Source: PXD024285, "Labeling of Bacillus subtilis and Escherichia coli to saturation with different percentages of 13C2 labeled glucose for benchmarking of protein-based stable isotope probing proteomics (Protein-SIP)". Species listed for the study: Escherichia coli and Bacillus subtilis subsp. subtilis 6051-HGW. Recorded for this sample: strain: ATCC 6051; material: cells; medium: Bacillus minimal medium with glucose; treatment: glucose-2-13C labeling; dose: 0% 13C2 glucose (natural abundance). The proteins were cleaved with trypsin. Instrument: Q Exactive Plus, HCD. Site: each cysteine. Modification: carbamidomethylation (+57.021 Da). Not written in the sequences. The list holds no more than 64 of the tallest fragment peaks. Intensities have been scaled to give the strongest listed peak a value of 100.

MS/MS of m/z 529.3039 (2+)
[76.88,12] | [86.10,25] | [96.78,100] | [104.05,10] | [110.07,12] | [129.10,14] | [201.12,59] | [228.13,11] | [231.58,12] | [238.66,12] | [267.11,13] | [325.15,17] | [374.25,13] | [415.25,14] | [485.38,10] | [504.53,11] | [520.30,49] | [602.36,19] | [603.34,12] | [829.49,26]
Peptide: EVNLDIAKR
P(correct): 90%
PTMs: none; Molecular formula: C45H80N14O15; Calculated mass: 1056.5928 Da; Error: +0.5 ppm; Intensity explained: 52%; From protein: N-acetylmuramoyl-L-alanine amidase LytC (lytC, Q02114); Protein positions: 344-352; Protein's organism: Bacillus subtilis; Order not shown by the fragments: E1-V2, N3-L4, D5-I6, A7-R9
Annotation: 201.12 [a2] | 520.30 [parent-H2O++] | 829.49 [y7] | 86.10 [L/I immonium] | 602.36 [y5] | 325.15 [b3-H2O] | 415.25 [y7++] | 374.25 [y3] | 228.13 [internal NL]